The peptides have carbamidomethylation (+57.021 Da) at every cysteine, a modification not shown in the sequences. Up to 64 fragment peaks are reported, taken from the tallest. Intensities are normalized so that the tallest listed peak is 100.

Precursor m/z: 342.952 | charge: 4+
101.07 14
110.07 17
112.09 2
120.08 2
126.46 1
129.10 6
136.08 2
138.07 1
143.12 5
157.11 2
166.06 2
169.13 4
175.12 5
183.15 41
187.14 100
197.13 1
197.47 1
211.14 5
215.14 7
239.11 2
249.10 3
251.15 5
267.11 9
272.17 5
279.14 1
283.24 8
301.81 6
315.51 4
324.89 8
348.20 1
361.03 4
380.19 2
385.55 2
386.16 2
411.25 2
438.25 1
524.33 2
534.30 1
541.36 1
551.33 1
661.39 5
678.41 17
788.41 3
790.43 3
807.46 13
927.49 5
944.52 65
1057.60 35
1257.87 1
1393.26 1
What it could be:
* TIPIHEHLRPR | confident, 99%
Modifications: none | Calculated mass: 1367.7786 Da | Cleavages seen: 8 of 10 | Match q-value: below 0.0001 | Order taken from the database: T1-I2, L8-R9
Assigned peaks:
110.07 → Imm-H
112.09 → Imm-R-NH3
157.11 → y1-H2O
175.12 → y1
183.15 → internal IP-CO
187.14 → a2
197.13 → b2-H2O
211.14 → internal IP
215.14 → b2
239.11 → internal HE-CO
249.10 → internal HE-H2O
251.15 → internal IH
267.11 → internal HE
272.17 → y2
315.51 → y7^3+
348.20 → internal PIH
380.19 → internal IHE
385.55 → y9^3+
411.25 → y3-NH3
524.33 → y4-NH3
541.36 → y4
661.39 → y5-NH3
678.41 → y5
790.43 → y6-NH3
807.46 → y6
927.49 → y7-NH3
944.52 → y7
1057.60 → y8

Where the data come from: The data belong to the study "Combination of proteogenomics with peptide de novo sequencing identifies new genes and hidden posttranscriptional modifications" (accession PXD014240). Derived from Sordaria macrospora. Sample conditions: strain: R19027 (wild type); genotype: wild type; genome: PRJNA391581; material: mycelium; time: 7 days; medium: BMM liquid medium; method: trypsin digestion, pH 8. For digestion, trypsin was used.